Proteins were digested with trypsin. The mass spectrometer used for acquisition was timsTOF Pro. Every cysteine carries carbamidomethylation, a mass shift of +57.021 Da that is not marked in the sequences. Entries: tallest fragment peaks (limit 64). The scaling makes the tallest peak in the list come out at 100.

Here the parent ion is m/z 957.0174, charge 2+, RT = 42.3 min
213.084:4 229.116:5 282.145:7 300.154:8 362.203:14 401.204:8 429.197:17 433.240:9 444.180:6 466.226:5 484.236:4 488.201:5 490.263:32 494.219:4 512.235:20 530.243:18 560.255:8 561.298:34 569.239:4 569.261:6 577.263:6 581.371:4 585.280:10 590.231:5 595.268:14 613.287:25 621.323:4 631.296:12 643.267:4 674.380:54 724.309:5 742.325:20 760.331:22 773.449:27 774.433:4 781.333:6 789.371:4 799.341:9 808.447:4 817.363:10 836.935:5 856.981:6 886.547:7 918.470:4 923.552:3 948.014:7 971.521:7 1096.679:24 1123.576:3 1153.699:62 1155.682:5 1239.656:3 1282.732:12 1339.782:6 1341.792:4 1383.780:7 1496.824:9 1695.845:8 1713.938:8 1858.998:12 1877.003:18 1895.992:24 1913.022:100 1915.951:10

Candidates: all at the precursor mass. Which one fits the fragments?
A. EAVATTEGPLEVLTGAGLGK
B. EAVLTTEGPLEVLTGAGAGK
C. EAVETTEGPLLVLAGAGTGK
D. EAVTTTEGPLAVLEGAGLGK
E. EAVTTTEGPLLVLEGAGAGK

Chosen: C (EAVETTEGPLLVLAGAGTGK).

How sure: very strong
Labelled peaks: 229.116 (internal VE), 282.145 (b3-H2O), 300.154 (b3), 362.203 (y4), 401.204 (a4), 429.197 (b4), 433.240 (y5), 490.263 (y6), 512.235 (b5-H2O), 530.243 (b5), 561.298 (y7), 613.287 (b6-H2O), 631.296 (b6), 674.380 (y8), 742.325 (b7-H2O), 760.331 (b7), 773.449 (y9), 799.341 (b8-H2O), 817.363 (b8), 856.981 (y18(2+)), 886.547 (y10), 948.014 (precursor-H2O(2+)), 1096.679 (y12), 1153.699 (y13), 1239.656 (b12), 1282.732 (y14), 1383.780 (y15), 1913.022 (precursor)